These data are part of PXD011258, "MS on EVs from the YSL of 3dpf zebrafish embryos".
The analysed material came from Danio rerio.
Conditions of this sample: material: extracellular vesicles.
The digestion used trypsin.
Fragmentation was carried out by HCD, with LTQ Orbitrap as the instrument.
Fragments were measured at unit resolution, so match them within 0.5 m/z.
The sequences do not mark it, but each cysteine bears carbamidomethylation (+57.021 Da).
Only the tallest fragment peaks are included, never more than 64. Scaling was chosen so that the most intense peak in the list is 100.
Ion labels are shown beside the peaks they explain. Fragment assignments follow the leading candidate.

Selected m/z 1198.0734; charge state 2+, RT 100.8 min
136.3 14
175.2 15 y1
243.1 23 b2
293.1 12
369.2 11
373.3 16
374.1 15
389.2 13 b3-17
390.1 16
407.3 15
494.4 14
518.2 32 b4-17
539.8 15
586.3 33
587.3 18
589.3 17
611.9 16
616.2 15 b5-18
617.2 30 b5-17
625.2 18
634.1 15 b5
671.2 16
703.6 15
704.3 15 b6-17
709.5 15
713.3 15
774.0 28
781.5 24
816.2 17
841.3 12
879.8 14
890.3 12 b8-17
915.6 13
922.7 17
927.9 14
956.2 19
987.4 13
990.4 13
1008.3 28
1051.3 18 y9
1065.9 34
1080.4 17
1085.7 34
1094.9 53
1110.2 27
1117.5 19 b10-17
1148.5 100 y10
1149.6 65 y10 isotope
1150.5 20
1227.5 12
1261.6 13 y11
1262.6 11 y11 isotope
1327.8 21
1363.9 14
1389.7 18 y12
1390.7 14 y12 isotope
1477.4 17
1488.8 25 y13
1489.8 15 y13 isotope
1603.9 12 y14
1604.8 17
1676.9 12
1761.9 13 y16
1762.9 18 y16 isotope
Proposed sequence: QNYEVSADVQIPDYDLEAGIR
Confidence in the match: probable, 90%
PTMs: none; Formula: C104H159N27O38; Calculated monoisotopic mass: 2394.1339 Da; Mass error: -0.7 ppm; Share of listed intensity explained: 40%; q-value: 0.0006; Protein match: Apolipoprotein Bb, tandem duplicate 1 isoform X1 (apobb.1, A0A8M2B7H0); Location: 1019-1039